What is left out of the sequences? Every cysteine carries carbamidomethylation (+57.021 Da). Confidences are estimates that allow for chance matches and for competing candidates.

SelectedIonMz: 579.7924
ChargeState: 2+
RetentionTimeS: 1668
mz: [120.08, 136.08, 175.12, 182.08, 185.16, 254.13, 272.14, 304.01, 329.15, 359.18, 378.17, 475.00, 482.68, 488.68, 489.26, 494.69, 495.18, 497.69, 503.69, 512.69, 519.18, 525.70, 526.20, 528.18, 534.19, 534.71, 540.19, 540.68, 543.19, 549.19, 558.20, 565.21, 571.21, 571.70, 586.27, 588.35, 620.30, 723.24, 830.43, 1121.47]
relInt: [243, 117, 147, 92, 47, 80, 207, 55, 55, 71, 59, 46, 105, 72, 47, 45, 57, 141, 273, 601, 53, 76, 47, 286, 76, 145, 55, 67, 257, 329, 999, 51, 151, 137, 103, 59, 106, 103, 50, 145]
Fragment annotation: 120.08 is F immonium; 136.08 is Y immonium; 182.08 is y1; 329.15 is y2; 359.18 is b6^2; 489.26 is b4; 620.30 is b5; 830.43 is b7
Top hit: LTHHMPLFY
Confidence: highly likely
PTMs: none | Molecular formula: C56H79N13O12S | Explained intensity: 13% | Measured neutral mass: 1157.570 Da | Order taken from the database: L1-H4

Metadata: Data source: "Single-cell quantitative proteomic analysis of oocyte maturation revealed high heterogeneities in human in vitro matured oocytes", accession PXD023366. The specimen is from Homo sapiens. Conditions of this sample: material: oocyte (single cell); time: metaphase II; treatment: in vitro maturation. The proteins were cleaved with trypsin. For these measurements the instrument was Q Exactive HF and fragmentation was done by HCD.